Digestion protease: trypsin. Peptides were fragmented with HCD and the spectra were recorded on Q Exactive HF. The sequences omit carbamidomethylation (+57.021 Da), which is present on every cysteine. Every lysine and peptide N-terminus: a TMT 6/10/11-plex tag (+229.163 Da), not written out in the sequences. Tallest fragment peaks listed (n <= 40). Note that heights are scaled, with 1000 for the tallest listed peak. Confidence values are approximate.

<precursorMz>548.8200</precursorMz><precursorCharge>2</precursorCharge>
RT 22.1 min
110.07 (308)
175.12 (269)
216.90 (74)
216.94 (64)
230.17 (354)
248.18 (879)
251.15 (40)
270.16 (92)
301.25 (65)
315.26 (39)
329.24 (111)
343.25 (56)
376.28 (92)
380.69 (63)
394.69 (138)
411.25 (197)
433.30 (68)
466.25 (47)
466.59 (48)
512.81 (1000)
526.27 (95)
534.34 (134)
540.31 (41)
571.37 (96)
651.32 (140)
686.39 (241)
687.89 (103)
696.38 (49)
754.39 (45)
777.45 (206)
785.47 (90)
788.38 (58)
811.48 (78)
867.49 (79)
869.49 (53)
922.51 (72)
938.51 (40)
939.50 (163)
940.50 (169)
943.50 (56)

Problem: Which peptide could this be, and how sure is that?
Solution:
1. LIDDVHR | 99%

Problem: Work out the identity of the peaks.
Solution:
175.12: y1
411.25: y3
526.27: y4
754.39: y6
343.25: b1
571.37: b3
686.39: b4
785.47: b5
922.51: b6
315.26: a1
540.31: p-NH3²⁺
110.07: imm(H)
230.17: cleaved tag